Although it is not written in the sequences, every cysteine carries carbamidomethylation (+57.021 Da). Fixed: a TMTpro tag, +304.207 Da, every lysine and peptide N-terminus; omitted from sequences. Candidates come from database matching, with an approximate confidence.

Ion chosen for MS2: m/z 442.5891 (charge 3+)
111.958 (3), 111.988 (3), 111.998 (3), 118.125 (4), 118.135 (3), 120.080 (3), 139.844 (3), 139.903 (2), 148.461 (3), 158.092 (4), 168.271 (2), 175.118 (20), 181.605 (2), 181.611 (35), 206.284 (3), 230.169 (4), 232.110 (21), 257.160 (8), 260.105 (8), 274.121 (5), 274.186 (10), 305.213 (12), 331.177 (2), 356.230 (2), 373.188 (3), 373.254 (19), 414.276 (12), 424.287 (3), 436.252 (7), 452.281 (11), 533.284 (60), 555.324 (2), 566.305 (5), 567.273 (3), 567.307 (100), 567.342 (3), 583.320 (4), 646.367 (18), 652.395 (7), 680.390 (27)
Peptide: FDILCVVR, firm
Theoretical neutral mass: 1324.7498 Da | Intensity explained: 76% | Taxon: Homo sapiens | Measured neutral mass: 1324.745 Da | Stretches of unproven order: none
Fragment matches: {"immonium F": 120.080, "y1-NH3": 158.092, "y1": 175.118, "int. CV-CO": 232.110, "y2-NH3": 257.160, "int. CV": 260.105, "int. LC": 274.121, "y2": 274.186, "cleaved tag": 305.213, "y3-NH3": 356.230, "int. LCV": 373.188, "y3": 373.254, "a1": 424.287, "b1": 452.281, "y4": 533.284, "b2": 567.307, "y5": 646.367, "a3": 652.395, "b3": 680.390}

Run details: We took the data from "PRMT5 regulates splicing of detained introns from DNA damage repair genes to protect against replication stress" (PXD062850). Organism: Homo sapiens. The sample: material: Merkel cell carcinoma cells. Proteins were subjected to digestion with trypsin. Acquired on Orbitrap Eclipse with HCD.